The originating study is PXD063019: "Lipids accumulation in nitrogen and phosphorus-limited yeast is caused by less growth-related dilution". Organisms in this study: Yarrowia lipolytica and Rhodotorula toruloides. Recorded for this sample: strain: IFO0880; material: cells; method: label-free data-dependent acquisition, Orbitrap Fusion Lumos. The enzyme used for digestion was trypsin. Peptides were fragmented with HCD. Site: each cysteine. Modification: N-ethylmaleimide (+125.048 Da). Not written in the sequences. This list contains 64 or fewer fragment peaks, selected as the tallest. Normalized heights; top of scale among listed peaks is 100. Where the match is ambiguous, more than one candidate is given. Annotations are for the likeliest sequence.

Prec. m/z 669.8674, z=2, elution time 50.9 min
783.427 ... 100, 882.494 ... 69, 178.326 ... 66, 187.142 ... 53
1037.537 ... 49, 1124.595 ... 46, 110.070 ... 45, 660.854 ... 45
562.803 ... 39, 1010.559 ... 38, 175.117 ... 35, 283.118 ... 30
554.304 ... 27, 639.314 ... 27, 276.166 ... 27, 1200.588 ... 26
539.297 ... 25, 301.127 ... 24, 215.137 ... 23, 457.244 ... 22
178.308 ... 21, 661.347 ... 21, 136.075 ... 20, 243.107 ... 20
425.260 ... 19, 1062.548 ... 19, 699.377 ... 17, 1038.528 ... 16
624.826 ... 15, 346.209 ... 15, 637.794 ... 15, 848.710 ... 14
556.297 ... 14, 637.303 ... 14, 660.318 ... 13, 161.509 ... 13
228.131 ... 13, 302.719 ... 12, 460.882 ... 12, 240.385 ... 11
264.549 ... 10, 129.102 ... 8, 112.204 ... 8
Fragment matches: 175.12: y1+ +R, 425.26: y3+ +HI, 539.30: y4+ +N, 783.43: y6+ +LM, 882.49: y7+ +V, 1010.56: y8+ +Q, 1124.60: y9+ +N, 562.80: y9++, 215.14: b2+ +TL, 457.24: b4+ +NQ, 187.14: a2+, 660.85: prec-H2O++, 661.35: prec-NH3++, 228.13: int(LN), 243.11: int(NQ), 110.07: immonium H
What it could be:
* TLNQVLMNHIR - 0.99
Modifications: none; Elemental formula: C57H99N19O16S; Calculated monoisotopic mass: 1337.7238 Da; Precursor mass error: -2.6 ppm; Bond coverage: 7 of 10; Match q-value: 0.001